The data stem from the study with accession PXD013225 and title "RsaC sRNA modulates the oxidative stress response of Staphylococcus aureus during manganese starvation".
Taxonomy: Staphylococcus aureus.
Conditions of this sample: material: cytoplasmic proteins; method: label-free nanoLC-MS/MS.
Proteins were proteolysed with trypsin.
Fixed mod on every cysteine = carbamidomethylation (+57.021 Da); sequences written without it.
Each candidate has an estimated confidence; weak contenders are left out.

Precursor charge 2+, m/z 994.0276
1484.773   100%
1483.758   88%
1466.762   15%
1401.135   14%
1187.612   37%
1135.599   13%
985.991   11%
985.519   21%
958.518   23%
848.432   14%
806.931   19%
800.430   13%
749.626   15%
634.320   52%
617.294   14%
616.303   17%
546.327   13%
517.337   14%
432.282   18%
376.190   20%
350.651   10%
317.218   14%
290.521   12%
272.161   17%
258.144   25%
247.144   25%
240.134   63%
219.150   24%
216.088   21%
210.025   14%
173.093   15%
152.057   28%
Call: FVEKPAQGTAPSNLAIMGR - 0.90
Modifications: none; Molecular formula: C87H143N25O26S; Intensity explained: 46%; Protein: UTP--glucose-1-phosphate uridylyltransferase (gtaB, Q99RD4); Position in protein: 188-206; Species: Staphylococcus aureus; Neutral mass: 1986.041 Da
Peak labels: y12 at 1187.612; y15 at 1483.758; b2 at 247.144; b3 at 376.190; b7 at 800.430; b9 at 958.518; y15-NH3 at 1466.762; a2 at 219.150; parent-NH3^2 at 985.519; y15 isotope at 1484.773